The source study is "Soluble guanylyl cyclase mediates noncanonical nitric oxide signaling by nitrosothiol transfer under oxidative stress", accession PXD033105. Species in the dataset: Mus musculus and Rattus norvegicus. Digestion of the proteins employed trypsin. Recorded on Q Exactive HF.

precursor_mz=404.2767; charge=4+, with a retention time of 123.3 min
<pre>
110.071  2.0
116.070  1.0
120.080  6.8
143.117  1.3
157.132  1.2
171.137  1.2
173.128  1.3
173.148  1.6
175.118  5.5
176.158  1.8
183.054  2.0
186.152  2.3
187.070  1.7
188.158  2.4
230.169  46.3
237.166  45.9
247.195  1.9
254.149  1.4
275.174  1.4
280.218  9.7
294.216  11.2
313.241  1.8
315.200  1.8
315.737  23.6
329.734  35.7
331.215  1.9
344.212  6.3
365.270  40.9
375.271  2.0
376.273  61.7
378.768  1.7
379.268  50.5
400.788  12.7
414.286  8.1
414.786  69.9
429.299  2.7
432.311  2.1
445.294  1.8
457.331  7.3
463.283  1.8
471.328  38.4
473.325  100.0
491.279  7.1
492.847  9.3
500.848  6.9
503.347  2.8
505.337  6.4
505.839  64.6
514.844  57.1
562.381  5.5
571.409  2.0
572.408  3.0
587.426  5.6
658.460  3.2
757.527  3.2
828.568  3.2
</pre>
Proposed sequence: [TMT6plex]-K[TMT6plex]AVAISLPK[TMT6plex]
Estimated confidence: 99%
Chemical formula: C67[13C]12H139N14[15N]3O17
Monoisotopic mass: 1613.0848 Da
Precursor mass error: -4.4 ppm
Order taken from the database: none
Annotation:
mz,ion
230.169,cleaved tag
237.166,y(2)^2
294.216,b(1)^2
329.734,b(2)^2
376.273,y(1)
379.268,b(3)^2
414.786,b(4)^2
471.328,b(5)^2
473.325,y(2)
505.839,b(6)-18^2
514.844,b(6)^2
562.381,b(7)-18^2
587.426,b(1)
658.460,b(2)
757.527,b(3)
828.568,b(4)